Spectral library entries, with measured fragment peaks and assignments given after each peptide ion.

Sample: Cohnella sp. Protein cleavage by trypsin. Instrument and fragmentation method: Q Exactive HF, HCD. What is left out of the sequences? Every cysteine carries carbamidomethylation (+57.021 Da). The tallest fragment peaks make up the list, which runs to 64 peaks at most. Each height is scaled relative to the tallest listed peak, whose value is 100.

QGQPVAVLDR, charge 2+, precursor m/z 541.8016
101.072	29	a1
102.055	11	?
110.072	17	?
118.999	7	?
120.081	30	?
129.066	7	?
129.103	37	?
130.087	14	?
134.993	8	?
136.076	13	?
143.082	13	?
147.113	17	?
155.082	6	?
168.077	17	b2-H2O
169.061	9	b2-NH3
169.097	7	?
169.134	15	internal PV-CO
171.113	8	internal VA
173.093	7	?
175.119	27	y1
183.076	6	?
186.088	14	b2
187.072	7	?
187.145	9	?
192.103	7	?
197.129	8	internal PV
201.087	7	?
210.025	7	?
214.119	9	?
216.518	16	?
220.927	10	?
226.119	7	internal QP
296.137	14	b3-H2O
297.119	28	b3-NH3
303.506	18	?
314.146	23	b3
316.131	8	?
317.670	14	?
332.977	7	?
364.952	8	?
385.232	13	y7²⁺
403.230	12	y3
421.971	7	?
431.156	6	?
440.259	7	y8-H2O²⁺
466.240	9	?
472.251	21	?
502.297	10	y4
524.274	6	?
532.796	44	precursor-H2O²⁺
571.318	10	?
573.337	31	y5
634.332	36	?
664.370	7	?
672.401	10	y6
727.391	6	?
741.426	28	?
749.351	7	?
769.457	100	y7
800.436	6	?
845.446	8	?
867.403	9	?
870.473	8	?
954.540	6	y9
Confidence in the match: 99%

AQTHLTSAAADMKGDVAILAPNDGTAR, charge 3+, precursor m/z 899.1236
129.103	23	?
200.104	13	b2
203.122	22	?
217.332	24	?
231.118	17	?
303.534	23	?
343.199	16	?
375.172	20	internal DMK
392.215	12	?
404.229	28	y4
438.211	18	b4
446.248	25	?
458.209	11	?
474.242	19	?
551.298	34	b5
560.313	27	?
575.291	15	?
589.308	14	?
617.325	46	?
652.348	17	b6
670.361	16	?
688.368	35	?
730.349	96	y7
749.866	26	b15²⁺
750.351	23	?
775.393	56	?
786.403	13	?
792.408	13	b8-H2O
799.900	16	?
801.385	84	y8
814.929	15	y16²⁺
816.432	14	?
833.421	11	?
834.911	18	b17²⁺
835.418	26	b17²⁺ iso1
842.444	14	?
881.456	40	b9
882.446	15	b18-H2O²⁺
890.442	24	?
890.934	32	?
891.455	28	b18²⁺
893.443	19	precursor-NH3³⁺
914.468	75	y9
938.463	70	?
945.491	14	?
947.995	20	b19²⁺
984.016	20	?
1009.492	52	?
1022.525	11	y21²⁺
1027.564	24	y10
1058.582	11	?
1067.516	33	b11
1073.048	32	y22²⁺
1098.604	49	y11
1110.546	100	?
1129.584	16	y23²⁺
1197.664	13	y12
1198.583	29	b12
1223.636	31	?
1232.630	28	?
1307.662	11	?
1324.674	81	?
1325.693	37	?
1369.719	21	y14
Confidence in the match: 99%